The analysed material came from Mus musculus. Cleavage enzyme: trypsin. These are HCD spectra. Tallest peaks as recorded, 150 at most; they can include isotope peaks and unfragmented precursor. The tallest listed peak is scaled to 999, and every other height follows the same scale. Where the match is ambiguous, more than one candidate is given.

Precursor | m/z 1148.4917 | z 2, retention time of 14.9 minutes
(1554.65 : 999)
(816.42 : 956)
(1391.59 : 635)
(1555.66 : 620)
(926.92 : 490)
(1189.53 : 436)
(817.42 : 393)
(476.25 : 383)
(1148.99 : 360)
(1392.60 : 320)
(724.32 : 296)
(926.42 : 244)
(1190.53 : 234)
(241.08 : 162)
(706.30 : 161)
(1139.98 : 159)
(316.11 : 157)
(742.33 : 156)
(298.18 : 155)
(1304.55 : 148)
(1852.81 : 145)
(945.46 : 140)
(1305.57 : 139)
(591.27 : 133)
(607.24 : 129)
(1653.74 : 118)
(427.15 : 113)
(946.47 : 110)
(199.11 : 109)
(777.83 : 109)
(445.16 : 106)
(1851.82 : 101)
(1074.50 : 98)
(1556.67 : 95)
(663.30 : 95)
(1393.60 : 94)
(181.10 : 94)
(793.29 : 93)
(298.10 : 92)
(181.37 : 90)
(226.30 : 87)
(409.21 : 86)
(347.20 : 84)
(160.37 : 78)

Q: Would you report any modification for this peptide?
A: Nope.

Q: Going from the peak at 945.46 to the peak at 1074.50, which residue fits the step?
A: The interval measures 129.04 and matches glutamate (E), residue mass 129.04.

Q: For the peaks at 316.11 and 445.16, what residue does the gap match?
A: Observed difference: 129.05. Matching residue: glutamate (E). Residue mass: 129.04.

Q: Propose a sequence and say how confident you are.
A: EGEEPTVYSDDEEPKDETAR (prob. 0.99)

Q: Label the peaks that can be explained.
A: 181.10: int(PT-H2O); 199.11: int(PT); 298.10: b3-H2O; 298.18: int(PTV); 316.11: b3; 347.20: y3; 427.15: b4-H2O; 445.16: b4; 476.25: y4; 591.27: y5; 663.30: int(PTVYSD); 724.32: b7-H2O; 742.33: b7; 777.83: y13^2; 816.42: y7; 817.42: y7 13C; 926.42: y16^2; 945.46: y8; 946.47: y8 13C; 1074.50: y9; 1139.98: parent-NH3^2; 1189.53: y10; 1190.53: y10 13C; 1304.55: y11; 1305.57: y11 13C; 1391.59: y12; 1392.60: y12 13C; 1393.60: y12 13C2; 1554.65: y13; 1555.66: y13 13C; 1556.67: y13 13C2; 1851.82: y16